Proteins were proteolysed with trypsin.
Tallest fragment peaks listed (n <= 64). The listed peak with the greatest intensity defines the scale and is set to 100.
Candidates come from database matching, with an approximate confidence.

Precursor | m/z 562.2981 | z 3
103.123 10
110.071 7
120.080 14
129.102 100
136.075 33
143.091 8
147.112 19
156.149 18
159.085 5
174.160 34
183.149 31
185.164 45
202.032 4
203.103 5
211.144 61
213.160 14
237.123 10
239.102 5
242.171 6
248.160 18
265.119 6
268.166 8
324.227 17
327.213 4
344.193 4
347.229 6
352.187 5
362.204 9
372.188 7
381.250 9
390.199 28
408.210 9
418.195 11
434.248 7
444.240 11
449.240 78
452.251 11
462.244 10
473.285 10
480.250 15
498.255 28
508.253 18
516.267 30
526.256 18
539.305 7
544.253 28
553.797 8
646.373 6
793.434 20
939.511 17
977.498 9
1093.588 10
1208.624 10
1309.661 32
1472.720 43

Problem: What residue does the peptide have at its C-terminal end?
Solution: K, that is, lysine.

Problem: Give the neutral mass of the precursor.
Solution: M = (m/z − 1.00728) × 3 = 1683.872 Da.

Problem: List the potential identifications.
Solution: VLYTDDGKFEGIVTK
How sure: very high, 99%

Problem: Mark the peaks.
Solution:
mz,ion
129.102,y1-H2O
185.164,a2
1472.720,y13
136.075,Imm-Y
1309.661,y12
793.434,y7
147.112,y1
248.160,y2
120.080,Imm-F
213.160,b2
1093.588,y10
1208.624,y11
646.373,y6
347.229,y3

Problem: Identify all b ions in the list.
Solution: b2.

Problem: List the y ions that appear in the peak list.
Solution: y1, y2, y3, y6, y7, y10, y11, y12 and y13.